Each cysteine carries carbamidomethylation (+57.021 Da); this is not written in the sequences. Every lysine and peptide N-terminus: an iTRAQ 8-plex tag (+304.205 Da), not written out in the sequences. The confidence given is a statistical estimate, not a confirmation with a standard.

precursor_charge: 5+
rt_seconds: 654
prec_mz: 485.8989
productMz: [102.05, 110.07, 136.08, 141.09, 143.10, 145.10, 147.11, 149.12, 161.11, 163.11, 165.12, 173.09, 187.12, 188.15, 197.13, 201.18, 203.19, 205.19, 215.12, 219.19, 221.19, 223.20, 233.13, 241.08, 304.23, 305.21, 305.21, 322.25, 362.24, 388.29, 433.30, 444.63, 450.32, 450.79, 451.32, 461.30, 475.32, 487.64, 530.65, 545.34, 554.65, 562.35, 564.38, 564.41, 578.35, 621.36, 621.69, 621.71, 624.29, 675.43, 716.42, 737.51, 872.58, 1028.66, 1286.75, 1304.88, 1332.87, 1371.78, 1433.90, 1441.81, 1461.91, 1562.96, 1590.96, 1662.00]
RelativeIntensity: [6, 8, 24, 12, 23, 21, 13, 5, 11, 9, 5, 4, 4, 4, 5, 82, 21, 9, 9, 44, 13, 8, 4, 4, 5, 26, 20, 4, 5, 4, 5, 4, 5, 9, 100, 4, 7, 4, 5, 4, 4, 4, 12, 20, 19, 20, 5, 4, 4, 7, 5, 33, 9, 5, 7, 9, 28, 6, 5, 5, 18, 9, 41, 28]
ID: KYKEEAAELK
ID confidence: secure
PTMs: only the fixed ones; Calculated mass: 2424.4663 Da; Precursor error: -3.4 ppm; Intensity explained: 47%; Measured neutral mass: 2424.458 Da; Order taken from the database: none
Explained peaks: 102.05 imm E; 136.08 imm Y; 305.21 whole tag; 433.30 y(1)-H2O+; 450.79 b(2)++; 451.32 y(1)+; 562.35 int. KE; 564.41 y(2)+; 578.35 b(7)+++; 621.36 b(8)+++; 675.43 y(3)-H2O+; 737.51 b(1)+; 872.58 a(2)+; 1304.88 a(3)+; 1332.87 b(3)+; 1461.91 b(4)+; 1562.96 a(5)+; 1590.96 b(5)+; 1662.00 b(6)+

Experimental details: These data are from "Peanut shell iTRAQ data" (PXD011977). organism=Arachis hypogaea. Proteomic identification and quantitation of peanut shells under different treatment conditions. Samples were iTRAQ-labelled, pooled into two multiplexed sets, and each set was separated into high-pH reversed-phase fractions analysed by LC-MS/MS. Experimental condition: run type: fraction series; material: shell; extract: high-pH reversed-phase peptide fraction; itraq channels: mixed treatment conditions. The digest was prepared with trypsin. Measured on TripleTOF 5600.